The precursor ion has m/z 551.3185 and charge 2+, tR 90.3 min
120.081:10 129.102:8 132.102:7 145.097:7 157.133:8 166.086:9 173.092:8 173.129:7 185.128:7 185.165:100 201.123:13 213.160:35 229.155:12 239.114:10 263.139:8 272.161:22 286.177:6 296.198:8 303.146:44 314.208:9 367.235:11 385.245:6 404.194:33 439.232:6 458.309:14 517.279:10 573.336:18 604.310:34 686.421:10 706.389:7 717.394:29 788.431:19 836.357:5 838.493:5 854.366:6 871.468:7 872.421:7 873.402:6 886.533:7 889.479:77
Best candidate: VITAISITHF
ID confidence: confident, 99%
Mods: none; Calculated monoisotopic mass: 1100.6230 Da; Mass error: -0.5 ppm; Share of listed intensity explained: 82%; Bonds covered: 8 of 9; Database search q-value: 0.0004; Source protein: Sorting nexin-27 (SNX27, Q96L92); Residues: 442-451; Taxon: Homo sapiens; Precursor neutral mass: 1100.622 Da; Specificity: one end was not made by the enzyme
Assigned peaks:
| m/z | ion |
|---|---|
| 166.086 | y1 |
| 303.146 | y2 |
| 404.194 | y3 |
| 517.279 | y4 |
| 604.310 | y5 |
| 717.394 | y6 |
| 788.431 | y7 |
| 889.479 | y8 |
| 213.160 | b2 |
| 314.208 | b3 |
| 385.245 | b4 |
| 871.468 | y8-H2O |
| 296.198 | b3-H2O |
| 367.235 | b4-H2O |
| 185.165 | a2 |
| 145.097 | int(TA-CO) |
| 157.133 | int(AI-CO) |
| 173.092 | int(TA) |
| 173.129 | int(IS-CO) |
| 185.128 | int(AI) |
| 201.123 | int(IS) |
| 239.114 | int(TH) |
| 272.161 | int(AIS) |
| 286.177 | int(ITA) |
| 439.232 | int(SITH) |
| 120.081 | Imm-F |

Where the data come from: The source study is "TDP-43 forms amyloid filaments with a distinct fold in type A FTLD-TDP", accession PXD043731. Origin (species): Homo sapiens. Digested with chymotrypsin. Data were collected with HCD fragmentation on Orbitrap Eclipse.